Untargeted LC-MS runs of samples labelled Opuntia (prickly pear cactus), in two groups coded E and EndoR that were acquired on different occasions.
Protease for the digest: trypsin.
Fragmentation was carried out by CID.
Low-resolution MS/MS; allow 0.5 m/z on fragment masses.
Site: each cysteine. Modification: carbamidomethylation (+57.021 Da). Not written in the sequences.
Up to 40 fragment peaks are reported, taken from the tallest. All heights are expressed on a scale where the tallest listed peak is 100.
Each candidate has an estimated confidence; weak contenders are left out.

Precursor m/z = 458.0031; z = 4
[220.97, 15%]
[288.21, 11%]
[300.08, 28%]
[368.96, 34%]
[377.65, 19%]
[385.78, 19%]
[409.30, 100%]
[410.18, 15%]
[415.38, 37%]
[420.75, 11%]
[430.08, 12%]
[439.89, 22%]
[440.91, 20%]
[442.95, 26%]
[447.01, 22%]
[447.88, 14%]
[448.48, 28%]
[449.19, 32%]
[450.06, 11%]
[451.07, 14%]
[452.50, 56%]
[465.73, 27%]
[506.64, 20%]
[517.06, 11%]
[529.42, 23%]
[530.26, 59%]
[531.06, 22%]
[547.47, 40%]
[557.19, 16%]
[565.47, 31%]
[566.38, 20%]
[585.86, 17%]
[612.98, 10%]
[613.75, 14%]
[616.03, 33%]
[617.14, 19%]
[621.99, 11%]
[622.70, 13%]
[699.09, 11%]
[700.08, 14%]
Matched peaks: 288.21 = y2 | 385.78 = b8++ | 415.38 = y11+++ | 465.73 = y8++ | 530.26 = y9++ | 622.70 = y11++
Candidates, best first:
1. SAQDIALAELPPTHPIR [85%]
Precursor mass error: -0.5 ppm
Share of listed intensity explained: 17%
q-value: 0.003
Order not fixed by the main ion series: S1-A6, L7-A8, L10-P15, I16-R17